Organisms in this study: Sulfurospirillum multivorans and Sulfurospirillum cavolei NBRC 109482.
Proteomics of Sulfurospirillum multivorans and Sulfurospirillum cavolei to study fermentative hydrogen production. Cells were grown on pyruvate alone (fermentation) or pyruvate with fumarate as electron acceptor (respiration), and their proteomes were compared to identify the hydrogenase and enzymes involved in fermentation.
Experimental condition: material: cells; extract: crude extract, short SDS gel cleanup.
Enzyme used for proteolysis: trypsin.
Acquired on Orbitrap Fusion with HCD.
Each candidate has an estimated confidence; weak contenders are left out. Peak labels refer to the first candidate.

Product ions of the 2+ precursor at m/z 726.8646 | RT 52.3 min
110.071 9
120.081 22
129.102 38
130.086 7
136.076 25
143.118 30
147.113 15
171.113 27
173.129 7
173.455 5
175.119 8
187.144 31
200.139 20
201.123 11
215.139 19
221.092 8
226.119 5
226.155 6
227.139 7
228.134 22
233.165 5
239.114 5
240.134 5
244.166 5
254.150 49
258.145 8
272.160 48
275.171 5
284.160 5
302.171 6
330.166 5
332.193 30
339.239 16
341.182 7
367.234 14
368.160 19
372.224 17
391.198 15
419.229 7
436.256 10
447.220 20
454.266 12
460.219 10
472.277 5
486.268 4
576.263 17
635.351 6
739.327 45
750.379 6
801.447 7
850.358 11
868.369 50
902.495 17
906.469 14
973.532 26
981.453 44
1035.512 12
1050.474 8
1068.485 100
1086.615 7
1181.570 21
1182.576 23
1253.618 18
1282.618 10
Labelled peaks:
mz,ion
147.11,y1
275.17,y2
332.19,y3
447.22,y4
576.26,y5
739.33,y6
868.37,y7
981.45,y8
1068.49,y9
1181.57,y10
1282.62,y11
171.11,b2
272.16,b3
472.28,b5
129.10,y1-H2O
130.09,y1-NH3
258.15,y2-NH3
850.36,y7-H2O
1050.47,y9-H2O
254.15,b3-H2O
367.23,b4-H2O
454.27,b5-H2O
143.12,a2
244.17,a3
173.13,int LS-CO
187.14,int LT-CO
201.12,int LS
215.14,int LT
284.16,int TLS-H2O
302.17,int TLS
330.17,int SLE
136.08,immonium Y
Top hit: GLTLSLEYEDGQK
Reliability: high
Could also be: -
Modified residues: none | Share of listed intensity explained: 66% | Bond coverage: 11 of 12 | Protein: Outer membrane porin (SMUL_0926, A0AA86AMI0) | Measured neutral mass: 1451.715 Da | Stretches of unproven order: G1-L2
Another precursor seems to contribute: AKAFEGVDFEALR, charge 2, m/z 726.88; its peaks: y1 175.12, b2 200.14, y5 635.35, y6 750.38, y8 906.47, y9 1035.51, y10 1182.58, y11 1253.62